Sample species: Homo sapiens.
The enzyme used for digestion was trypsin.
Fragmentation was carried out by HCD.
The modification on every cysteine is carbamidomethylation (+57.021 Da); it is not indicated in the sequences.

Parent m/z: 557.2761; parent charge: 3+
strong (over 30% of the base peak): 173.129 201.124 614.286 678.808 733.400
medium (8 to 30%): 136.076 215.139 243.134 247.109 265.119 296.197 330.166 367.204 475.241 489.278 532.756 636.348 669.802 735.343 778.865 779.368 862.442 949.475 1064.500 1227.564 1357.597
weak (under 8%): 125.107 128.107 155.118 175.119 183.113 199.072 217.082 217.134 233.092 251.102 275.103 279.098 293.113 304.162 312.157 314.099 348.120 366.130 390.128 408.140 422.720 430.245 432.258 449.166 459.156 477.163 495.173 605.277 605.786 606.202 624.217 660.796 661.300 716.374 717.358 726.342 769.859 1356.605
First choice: LSIEYDSEPFGKER [99%]
Share of listed intensity explained: 94%
Backbone bonds with an ion: 13 of 13
Observed mass: 1668.806 Da
Peak identities: imm. Y at 136.076, a2 at 173.129, y1 at 175.119, b2-H2O at 183.113, int. SE-H2O at 199.072, b2 at 201.124, int. IE-CO at 215.139, int. SE at 217.082, int. IE at 243.134, int. YD-CO at 251.102, int. EY-CO at 265.119, int. EY-H2O at 275.103, int. YD at 279.098, int. EY at 293.113, b3-H2O at 296.197, y2 at 304.162, int. SIE-H2O at 312.157, int. SIE at 330.166, int. YDS-H2O at 348.120, int. YDS at 366.130, y6(2+) at 367.204, int. EYD-H2O at 390.128, int. EYD at 408.140, y7-H2O(2+) at 422.720, int. PFGK at 430.245, y3 at 432.258, y8(2+) at 475.241, y4 at 489.278, int. EYDS at 495.173, y9(2+) at 532.756, y10-H2O(2+) at 605.277, y10(2+) at 614.286, y5 at 636.348, y11-H2O(2+) at 669.802, y11(2+) at 678.808, y6-NH3 at 716.374, y12-H2O(2+) at 726.342, y6 at 733.400, y12(2+) at 735.343, y13-H2O(2+) at 769.859, y13(2+) at 778.865, y13(2+) iso1 at 779.368, y7 at 862.442, y8 at 949.475, y9 at 1064.500, y10 at 1227.564, y11 at 1356.605, y11 iso1 at 1357.597